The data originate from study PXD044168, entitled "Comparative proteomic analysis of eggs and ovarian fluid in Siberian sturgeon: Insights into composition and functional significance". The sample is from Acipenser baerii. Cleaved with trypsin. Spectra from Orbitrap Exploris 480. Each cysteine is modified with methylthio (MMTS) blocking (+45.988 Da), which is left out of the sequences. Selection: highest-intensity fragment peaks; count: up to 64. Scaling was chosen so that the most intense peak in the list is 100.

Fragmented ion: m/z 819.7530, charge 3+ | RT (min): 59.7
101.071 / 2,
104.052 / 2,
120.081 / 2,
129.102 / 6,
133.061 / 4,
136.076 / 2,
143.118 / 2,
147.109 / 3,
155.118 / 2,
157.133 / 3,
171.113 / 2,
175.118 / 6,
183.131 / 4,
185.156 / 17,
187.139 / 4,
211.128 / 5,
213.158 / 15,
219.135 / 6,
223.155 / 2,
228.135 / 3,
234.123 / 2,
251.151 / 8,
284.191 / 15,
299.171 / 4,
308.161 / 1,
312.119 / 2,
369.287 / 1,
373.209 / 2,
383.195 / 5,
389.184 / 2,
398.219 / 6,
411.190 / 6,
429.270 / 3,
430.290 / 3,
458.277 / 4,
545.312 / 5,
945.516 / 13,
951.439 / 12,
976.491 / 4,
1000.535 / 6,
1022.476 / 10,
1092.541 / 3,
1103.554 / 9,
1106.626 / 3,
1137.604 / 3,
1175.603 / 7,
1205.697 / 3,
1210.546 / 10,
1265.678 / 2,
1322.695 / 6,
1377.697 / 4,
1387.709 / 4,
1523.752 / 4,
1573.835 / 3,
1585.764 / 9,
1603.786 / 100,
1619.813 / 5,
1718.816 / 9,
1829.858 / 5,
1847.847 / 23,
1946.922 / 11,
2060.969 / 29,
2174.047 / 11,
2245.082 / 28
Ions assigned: 175.118 (y1) | 430.290 (y3) | 545.312 (y4) | 1377.697 (y12) | 1603.786 (y14) | 1718.816 (y15) | 1847.847 (y16) | 1946.922 (y17) | 2060.969 (y18) | 2174.047 (y19) | 2245.082 (y20) | 213.158 (b2) | 1103.554 (y9-18) | 1175.603 (y10-17) | 1585.764 (y14-18) | 1829.858 (y16-18) | 1022.476 (y18-17(2+)) | 228.135 (internal IN) | 299.171 (internal AIN) | 120.081 (Imm-F)
Suggested sequence: VIAINVEDPEANAFNSIDDVRR - 99%
Formula: C105H169N31O37 | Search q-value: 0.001 | Measured neutral mass: 2456.237 Da | Order taken from the database: V1-I2, P9-E10, A11-D18, V20-R21